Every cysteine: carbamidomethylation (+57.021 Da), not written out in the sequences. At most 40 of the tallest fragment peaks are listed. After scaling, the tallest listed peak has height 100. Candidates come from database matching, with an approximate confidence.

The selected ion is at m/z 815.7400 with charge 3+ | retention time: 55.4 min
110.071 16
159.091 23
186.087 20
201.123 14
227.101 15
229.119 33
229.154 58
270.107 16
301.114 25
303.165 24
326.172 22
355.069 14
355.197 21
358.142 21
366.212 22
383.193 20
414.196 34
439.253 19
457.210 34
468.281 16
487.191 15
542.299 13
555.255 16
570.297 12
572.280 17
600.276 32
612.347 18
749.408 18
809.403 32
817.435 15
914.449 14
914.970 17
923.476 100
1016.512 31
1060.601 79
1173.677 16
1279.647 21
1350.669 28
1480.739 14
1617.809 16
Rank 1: LDGQWPDGLLASDNTLHFVHPL
How sure: 90%
Next best: none in contention
Bond coverage: 10 of 21
Source protein: Nectin-3 (NECTIN3, Q9NQS3)
Measured neutral mass: 2444.198 Da
Residues whose order the peaks leave open: L1-D2, G3-Q4, P6-D7, G8-L10, S12-L16, F18-V19, P21-L22
Fragment annotation:
923.476,y17++
229.154,y2
414.196,b4
229.119,b2
600.276,b5
1016.512,y18++
1350.669,y12
301.114,internal DGQ
159.091,imm(W)
366.212,y3
1279.647,y11
383.193,internal PDGL
186.087,internal GQ
749.408,y6
612.347,y5
914.970,y17-NH3++
572.280,a5
110.071,imm(H)
270.107,internal PDG
817.435,y15++
487.191,internal DGQW
201.123,a2

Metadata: The sample was sourced from Homo sapiens. For these spectra the fragmentation method was HCD.